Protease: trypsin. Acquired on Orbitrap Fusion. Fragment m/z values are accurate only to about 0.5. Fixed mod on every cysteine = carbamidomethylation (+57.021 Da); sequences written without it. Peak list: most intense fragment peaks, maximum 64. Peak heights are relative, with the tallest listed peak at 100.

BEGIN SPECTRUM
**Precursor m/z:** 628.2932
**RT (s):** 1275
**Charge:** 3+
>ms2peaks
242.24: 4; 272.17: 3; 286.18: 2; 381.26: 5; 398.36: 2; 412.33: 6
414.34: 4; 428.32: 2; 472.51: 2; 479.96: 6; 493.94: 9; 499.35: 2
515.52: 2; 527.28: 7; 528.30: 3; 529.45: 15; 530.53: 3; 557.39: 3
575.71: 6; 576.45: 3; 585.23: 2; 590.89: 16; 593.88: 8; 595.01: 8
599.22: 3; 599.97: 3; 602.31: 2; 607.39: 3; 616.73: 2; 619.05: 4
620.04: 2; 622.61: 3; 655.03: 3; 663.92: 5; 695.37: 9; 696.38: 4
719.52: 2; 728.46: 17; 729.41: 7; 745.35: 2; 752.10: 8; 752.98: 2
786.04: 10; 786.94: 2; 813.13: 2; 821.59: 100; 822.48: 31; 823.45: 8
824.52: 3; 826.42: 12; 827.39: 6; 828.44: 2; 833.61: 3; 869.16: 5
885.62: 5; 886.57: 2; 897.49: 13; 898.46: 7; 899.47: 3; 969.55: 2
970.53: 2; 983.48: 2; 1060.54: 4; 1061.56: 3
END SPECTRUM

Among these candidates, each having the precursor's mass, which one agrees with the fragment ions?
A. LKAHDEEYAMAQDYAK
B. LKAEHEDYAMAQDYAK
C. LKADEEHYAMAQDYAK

The answer is C. Matched b and y ion counts: 18 for A, 18 for B and 23 for C.

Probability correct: 99%
Fragment ions: 381.26 [y3] | 695.37 [y6] | 826.42 [y7] | 897.49 [y8] | 1060.54 [y9] | 663.92 [y11++] | 728.46 [y12++] | 786.04 [y13++] | 821.59 [y14++] | 885.62 [y15++] | 242.24 [b2] | 428.32 [b4] | 557.39 [b5] | 493.94 [b8++] | 529.45 [b9++] | 595.01 [b10++] | 696.38 [y6 isotope] | 827.39 [y7 isotope] | 898.46 [y8 isotope] | 1061.56 [y9 isotope]